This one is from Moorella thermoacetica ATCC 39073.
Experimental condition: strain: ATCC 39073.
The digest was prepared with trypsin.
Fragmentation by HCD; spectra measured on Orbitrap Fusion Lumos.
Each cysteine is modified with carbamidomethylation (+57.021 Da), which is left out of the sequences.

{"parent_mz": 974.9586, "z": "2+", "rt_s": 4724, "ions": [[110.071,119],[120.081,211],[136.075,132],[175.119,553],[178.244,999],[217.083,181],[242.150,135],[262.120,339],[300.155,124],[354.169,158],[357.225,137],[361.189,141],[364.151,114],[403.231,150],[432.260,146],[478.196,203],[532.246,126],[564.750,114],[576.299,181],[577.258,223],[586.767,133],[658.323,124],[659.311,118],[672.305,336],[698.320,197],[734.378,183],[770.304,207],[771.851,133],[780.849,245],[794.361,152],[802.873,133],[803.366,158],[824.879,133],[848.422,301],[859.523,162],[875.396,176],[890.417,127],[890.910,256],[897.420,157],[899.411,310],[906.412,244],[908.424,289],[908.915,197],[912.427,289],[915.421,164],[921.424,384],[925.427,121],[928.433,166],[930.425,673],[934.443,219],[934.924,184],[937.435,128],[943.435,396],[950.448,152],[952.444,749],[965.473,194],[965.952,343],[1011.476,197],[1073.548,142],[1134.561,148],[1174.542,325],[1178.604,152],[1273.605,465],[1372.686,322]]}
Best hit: SEFNVVVYYNGTSNDIK
Chance of being right: 90%
PTMs: none
Molecular formula: C87H129N21O30
Calculated monoisotopic mass: 1947.9214 Da
Precursor error: -9.6 ppm
Bond coverage: 10 of 16
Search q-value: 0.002
Protein's organism: Moorella thermoacetica
Measured neutral mass: 1947.903 Da
Order taken from the database: S1-E2, G11-T12, S13-K17
Ions assigned:
120.081  imm(F)
136.075  imm(Y)
217.083  b2
361.189  internal FNV
364.151  b3
478.196  b4
576.299  y5
577.258  b5
658.323  b6-H2O
659.311  b6-NH3
734.378  y7
848.422  y8
921.424  b8-NH3
965.952  precursor-H2O²⁺
1011.476  y9
1174.542  y10
1273.605  y11
1372.686  y12